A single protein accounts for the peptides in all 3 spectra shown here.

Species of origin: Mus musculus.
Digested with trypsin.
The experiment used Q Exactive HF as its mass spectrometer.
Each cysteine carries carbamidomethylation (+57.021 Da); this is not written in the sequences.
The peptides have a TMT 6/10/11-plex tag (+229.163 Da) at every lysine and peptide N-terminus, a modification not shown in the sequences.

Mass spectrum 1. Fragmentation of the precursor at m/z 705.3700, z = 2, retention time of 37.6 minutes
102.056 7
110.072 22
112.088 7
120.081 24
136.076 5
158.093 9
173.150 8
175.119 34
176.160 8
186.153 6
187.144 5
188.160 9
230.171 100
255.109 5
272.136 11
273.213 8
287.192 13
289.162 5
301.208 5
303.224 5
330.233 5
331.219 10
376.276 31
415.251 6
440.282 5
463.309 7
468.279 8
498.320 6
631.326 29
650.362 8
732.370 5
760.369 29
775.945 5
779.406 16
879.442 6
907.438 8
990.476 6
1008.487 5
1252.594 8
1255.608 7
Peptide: GAGTDEFTLNR, probability 99%
Peak labels: E immonium = 102.056, R-NH3 immonium = 112.088, F immonium = 120.081, y1-NH3 = 158.093, y1 = 175.119, intact tag = 230.171, y2-NH3 = 272.136, b1 = 287.192, y2 = 289.162, a2 = 330.233, b3 = 415.251, b5 = 631.326, y5 = 650.362, a6 = 732.370, b6 = 760.369, y6 = 779.406, a7 = 879.442, b7 = 907.438, b8-H2O = 990.476, b8 = 1008.487

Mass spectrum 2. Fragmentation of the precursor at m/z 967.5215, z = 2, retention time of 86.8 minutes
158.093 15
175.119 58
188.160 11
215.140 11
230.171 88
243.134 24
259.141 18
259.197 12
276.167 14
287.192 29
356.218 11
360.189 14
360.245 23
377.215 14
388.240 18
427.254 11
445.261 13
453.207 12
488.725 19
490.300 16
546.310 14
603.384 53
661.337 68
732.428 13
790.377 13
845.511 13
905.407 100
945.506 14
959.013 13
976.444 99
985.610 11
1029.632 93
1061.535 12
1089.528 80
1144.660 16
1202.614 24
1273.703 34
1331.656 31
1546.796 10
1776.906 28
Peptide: GTGTDEDALIEILTTR, probability 99%
Peak labels: y1-NH3 = 158.093, y1 = 175.119, internal LT = 215.140, intact tag = 230.171, internal IE = 243.134, y2-NH3 = 259.141, a1 = 259.197, y2 = 276.167, b1 = 287.192, internal LIE = 356.218, y3-NH3 = 360.189, a2 = 360.245, y3 = 377.215, b2 = 388.240, b3-H2O = 427.254, b3 = 445.261, y4 = 490.300, b4 = 546.310, y5 = 603.384, b5 = 661.337, y6 = 732.428, b6 = 790.377, y7 = 845.511, b7 = 905.407, precursor-NH3^2 = 959.013, b8 = 976.444, y9 = 1029.632, a9 = 1061.535, b9 = 1089.528, y10 = 1144.660, b10 = 1202.614, y11 = 1273.703, b11 = 1331.656, y14 = 1546.796

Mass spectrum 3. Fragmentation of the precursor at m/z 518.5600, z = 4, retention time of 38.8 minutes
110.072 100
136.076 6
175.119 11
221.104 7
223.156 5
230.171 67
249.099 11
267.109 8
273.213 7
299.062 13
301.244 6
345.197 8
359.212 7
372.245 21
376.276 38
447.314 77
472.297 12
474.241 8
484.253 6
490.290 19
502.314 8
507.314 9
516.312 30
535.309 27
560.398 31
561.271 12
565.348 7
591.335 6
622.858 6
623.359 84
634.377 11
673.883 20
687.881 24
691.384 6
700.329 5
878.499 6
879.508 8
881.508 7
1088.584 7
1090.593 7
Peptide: DESLKVDEHLAK, probability 99%
Peak labels: H immonium = 110.072, intact tag = 230.171, internal EH-H2O = 249.099, internal EH = 267.109, b1 = 345.197, y1 = 376.276, y2 = 447.314, b2 = 474.241, b5^2 = 516.312, y3 = 560.398, b3 = 561.271, b7^2 = 623.359, b8^2 = 687.881

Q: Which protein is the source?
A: Annexin A3 (Anxa3, O35639).

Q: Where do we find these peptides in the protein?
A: GTGTDEDALIEILTTR (105-120), DESLKVDEHLAK (165-176), GAGTDEFTLNR (264-274).

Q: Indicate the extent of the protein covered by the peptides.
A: 12%, that is 39 of 323 residues.